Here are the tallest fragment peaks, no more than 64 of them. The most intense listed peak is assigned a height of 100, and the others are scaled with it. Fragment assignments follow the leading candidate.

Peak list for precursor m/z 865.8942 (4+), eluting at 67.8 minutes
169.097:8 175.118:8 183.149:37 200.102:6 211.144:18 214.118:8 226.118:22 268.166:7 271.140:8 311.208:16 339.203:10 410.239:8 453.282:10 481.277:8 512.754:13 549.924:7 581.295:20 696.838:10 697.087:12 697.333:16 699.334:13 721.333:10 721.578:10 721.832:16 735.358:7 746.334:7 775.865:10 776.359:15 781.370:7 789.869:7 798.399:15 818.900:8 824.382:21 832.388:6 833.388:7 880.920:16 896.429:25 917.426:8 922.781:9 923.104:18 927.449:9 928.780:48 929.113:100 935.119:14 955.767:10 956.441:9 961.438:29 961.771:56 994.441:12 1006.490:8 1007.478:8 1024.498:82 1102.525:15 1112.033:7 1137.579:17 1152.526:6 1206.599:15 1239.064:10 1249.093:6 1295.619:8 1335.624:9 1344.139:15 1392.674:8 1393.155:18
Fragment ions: y1 +R = 175.118; y5 = 699.334; y6 +V = 798.399; y7 +E = 927.449; y8 +P = 1024.498; y8²⁺ = 512.754; y9 +L = 1137.579; y11²⁺ +HS[Phospho] = 721.333; b3 +AAA = 214.118; b4 +G = 271.140; b6 +PL = 481.277; y6-NH3 = 781.370; y8-H2O = 1006.490; y8-NH3 = 1007.478; y10-H3PO4 = 1206.599; a6 = 453.282; internal AAG = 200.102; internal AGP = 226.118; internal GPL = 268.166; internal AGPL = 339.203; internal PPISAD = 581.295; y11²⁺ iso1 = 721.832
Proposed peptide: AAAGPLPPISADTRDQFGS[Phospho]SHS[Phospho]LPEVQQHMR (0.25); AAAGPLPPIS[Phospho]ADTRDQFGSSHS[Phospho]LPEVQQHMR (0.20); AAAGPLPPISADTRDQFGSS[Phospho]HS[Phospho]LPEVQQHMR (0.20); AAAGPLPPISADT[Phospho]RDQFGSSHS[Phospho]LPEVQQHMR (0.10); something unlisted (0.25)
Observed mass: 3459.548 Da

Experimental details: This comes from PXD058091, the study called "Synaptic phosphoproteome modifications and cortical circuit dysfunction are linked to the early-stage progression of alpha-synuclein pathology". The biological source of the sample is Mus musculus. The sample: strain: C57; material: sensorimotor cortex homogenate; treatment: alpha-synuclein preformed fibrils; time: 3 months post-injection; extract: phosphopeptide enrichment (PolyMAC). Proteolysis: trypsin. The peptide ions were fragmented by HCD; the mass spectrometer was Orbitrap Fusion Lumos.